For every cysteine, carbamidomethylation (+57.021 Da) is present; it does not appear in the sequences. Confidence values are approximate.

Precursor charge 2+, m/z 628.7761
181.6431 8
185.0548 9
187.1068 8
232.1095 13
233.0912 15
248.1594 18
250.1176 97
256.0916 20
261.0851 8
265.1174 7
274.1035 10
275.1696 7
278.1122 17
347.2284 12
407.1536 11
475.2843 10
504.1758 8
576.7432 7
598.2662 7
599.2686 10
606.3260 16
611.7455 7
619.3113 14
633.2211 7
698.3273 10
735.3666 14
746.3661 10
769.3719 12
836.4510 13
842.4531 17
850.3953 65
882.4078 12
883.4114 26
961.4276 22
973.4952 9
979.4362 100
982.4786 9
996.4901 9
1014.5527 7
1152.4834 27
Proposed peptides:
1. NYEDEMQVTK - 99%
PTMs: none
Error: -1.1 ppm
Source protein: Serine/threonine-protein kinase TOR2 (TOR2, P32600)
Protein's organism: Saccharomyces cerevisiae
Marked peaks:
* 248.16 = y2
* 250.12 = a2
* 261.09 = b2-NH3
* 278.11 = b2
* 347.23 = y3
* 407.15 = b3
* 475.28 = y4
* 504.18 = b4-H2O
* 606.33 = y5
* 735.37 = y6
* 850.40 = y7
* 961.43 = y8-H2O
* 979.44 = y8

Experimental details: The material is from Saccharomyces cerevisiae. Experimental condition: strain: BY4741; material: isolated vacuoles; genotype: vps35 deletion; time: stationary phase. Peptides were produced with trypsin as the protease. Fragment spectra were generated by HCD and measured on Orbitrap Eclipse.